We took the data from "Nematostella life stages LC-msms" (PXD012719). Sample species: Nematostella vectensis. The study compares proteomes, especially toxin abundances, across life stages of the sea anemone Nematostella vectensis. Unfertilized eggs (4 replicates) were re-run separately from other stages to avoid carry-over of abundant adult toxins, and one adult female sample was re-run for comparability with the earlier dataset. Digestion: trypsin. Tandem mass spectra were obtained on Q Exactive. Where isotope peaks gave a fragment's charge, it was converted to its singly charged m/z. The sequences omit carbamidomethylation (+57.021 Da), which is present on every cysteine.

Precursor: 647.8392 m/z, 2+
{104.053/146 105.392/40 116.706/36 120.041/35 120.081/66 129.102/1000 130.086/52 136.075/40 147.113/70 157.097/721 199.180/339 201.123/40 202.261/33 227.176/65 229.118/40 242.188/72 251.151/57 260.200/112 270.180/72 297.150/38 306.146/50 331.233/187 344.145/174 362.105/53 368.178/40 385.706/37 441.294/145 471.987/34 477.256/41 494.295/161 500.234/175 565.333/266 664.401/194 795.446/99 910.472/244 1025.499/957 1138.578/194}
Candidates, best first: {"[Carbamyl]-LIDDMVAYALK": "90%"}
Molecular formula: C58H95N13O18S | Error: -0.0 ppm | Matched intensity: 83% | Backbone bonds with an ion: 10 of 10 | Species: Nematostella vectensis | Measured neutral mass: 1293.664 Da
Labelled peaks:
- 147.11: y1+
- 260.20: y2+
- 331.23: y3+
- 494.30: y4+
- 565.33: y5+
- 664.40: y6+
- 795.45: y7+
- 910.47: y8+
- 1025.50: y9+
- 1138.58: y10+
- 157.10: b1+
- 270.18: b2+
- 500.23: b4+
- 130.09: y1-NH3+
- 129.10: a1+
- 242.19: a2+
- 201.12: int. ID-CO
- 229.12: int. ID
- 306.15: int. AYA
- 344.15: int. IDD
- 104.05: M immonium
- 136.08: Y immonium